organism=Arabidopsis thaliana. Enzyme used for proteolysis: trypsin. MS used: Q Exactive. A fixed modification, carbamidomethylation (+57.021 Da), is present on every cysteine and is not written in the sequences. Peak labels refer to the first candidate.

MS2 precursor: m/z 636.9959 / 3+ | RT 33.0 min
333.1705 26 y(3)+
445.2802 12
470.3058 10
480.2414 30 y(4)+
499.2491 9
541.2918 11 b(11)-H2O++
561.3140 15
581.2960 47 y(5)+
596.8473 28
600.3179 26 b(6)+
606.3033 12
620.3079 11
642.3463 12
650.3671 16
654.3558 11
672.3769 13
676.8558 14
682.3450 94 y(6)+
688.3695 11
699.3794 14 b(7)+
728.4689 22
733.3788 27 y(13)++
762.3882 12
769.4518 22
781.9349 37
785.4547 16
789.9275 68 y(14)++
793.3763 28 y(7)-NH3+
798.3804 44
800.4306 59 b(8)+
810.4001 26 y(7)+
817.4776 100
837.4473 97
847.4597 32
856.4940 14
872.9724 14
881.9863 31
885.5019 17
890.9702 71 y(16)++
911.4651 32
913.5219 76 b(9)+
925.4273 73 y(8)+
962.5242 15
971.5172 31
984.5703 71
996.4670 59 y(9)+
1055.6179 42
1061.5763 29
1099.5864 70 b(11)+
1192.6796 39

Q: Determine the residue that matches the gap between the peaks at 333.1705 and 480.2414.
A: Spacing 147.0709 -> phenylalanine (F), residue mass 147.0684.

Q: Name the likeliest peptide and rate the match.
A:
1. GASDLRVTLADQTTFDAK - 99%

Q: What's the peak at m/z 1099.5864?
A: What appears at m/z 1099.5864 is b(11)+, namely the first 11 residues (GASDLRVTLAD), charge 1+.

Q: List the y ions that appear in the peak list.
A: y3, y4, y5, y6, y7, y8, y9, y13, y14 and y16.